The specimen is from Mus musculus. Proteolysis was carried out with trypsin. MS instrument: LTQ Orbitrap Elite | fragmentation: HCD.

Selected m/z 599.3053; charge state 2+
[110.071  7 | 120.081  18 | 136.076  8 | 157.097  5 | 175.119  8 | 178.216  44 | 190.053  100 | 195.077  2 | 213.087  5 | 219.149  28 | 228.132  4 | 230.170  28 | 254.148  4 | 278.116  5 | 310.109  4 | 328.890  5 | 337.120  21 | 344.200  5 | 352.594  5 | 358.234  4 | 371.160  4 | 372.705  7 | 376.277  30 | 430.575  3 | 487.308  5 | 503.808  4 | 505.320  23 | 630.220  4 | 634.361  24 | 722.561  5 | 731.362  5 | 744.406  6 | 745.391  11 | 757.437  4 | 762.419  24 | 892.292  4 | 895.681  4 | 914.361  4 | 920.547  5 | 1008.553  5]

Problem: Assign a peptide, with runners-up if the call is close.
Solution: [+42.0106]-M[+15.9949]FVQEEK[+229.1629] (confidence 0.99)

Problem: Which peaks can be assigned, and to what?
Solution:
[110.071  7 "n/a" | 120.081  18 "F immonium" | 136.076  8 "n/a" | 157.097  5 "n/a" | 175.119  8 "n/a" | 178.216  44 "n/a" | 190.053  100 "b1" | 195.077  2 "n/a" | 213.087  5 "n/a" | 219.149  28 "n/a" | 228.132  4 "n/a" | 230.170  28 "tag ion" | 254.148  4 "n/a" | 278.116  5 "n/a" | 310.109  4 "n/a" | 328.890  5 "n/a" | 337.120  21 "b2" | 344.200  5 "n/a" | 352.594  5 "n/a" | 358.234  4 "n/a" | 371.160  4 "n/a" | 372.705  7 "y4-H2O²⁺" | 376.277  30 "y1" | 430.575  3 "n/a" | 487.308  5 "y2-H2O" | 503.808  4 "n/a" | 505.320  23 "y2" | 630.220  4 "n/a" | 634.361  24 "y3" | 722.561  5 "n/a" | 731.362  5 "n/a" | 744.406  6 "y4-H2O" | 745.391  11 "y4-NH3" | 757.437  4 "n/a" | 762.419  24 "y4" | 892.292  4 "n/a" | 895.681  4 "n/a" | 914.361  4 "n/a" | 920.547  5 "n/a" | 1008.553  5 "y6"]

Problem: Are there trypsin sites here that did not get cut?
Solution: No missed sites.